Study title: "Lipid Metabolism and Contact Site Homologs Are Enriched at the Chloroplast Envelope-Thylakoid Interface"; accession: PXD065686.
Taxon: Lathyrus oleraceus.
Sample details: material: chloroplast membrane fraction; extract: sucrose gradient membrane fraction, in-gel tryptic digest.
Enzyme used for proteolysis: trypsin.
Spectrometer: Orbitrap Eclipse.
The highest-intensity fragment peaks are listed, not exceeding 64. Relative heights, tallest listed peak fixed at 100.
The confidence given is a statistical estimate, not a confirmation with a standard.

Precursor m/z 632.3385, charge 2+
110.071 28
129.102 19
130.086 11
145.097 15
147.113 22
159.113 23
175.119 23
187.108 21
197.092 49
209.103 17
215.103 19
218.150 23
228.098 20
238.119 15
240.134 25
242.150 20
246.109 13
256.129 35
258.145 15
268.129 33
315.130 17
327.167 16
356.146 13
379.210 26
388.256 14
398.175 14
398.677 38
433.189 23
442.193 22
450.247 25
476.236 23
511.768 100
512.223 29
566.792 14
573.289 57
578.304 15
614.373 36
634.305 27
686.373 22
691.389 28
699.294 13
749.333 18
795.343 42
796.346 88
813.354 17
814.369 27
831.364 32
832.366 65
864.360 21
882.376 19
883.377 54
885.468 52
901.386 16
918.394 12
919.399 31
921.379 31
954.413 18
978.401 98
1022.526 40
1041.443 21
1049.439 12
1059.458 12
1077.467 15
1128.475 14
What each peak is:
y1 147.11
y2 218.15
y4 476.24
y5 573.29
y6 686.37
y8 885.47
y9 1022.53
y9++ 511.77
b2 242.15
b3 379.21
b4 450.25
b5 578.30
b6 691.39
y1-H2O 129.10
y1-NH3 130.09
y10-H2O++ 566.79
internal PEE 356.15
immonium H 110.07
Peptide: LQHAQLPEEAK - near certain, 99%
Modifications: none; Calculated mass: 1262.6619 Da; Intensity explained: 30%; Backbone bonds with an ion: 8 of 10; Neutral mass: 1262.662 Da; Residues whose order the peaks leave open: L1-Q2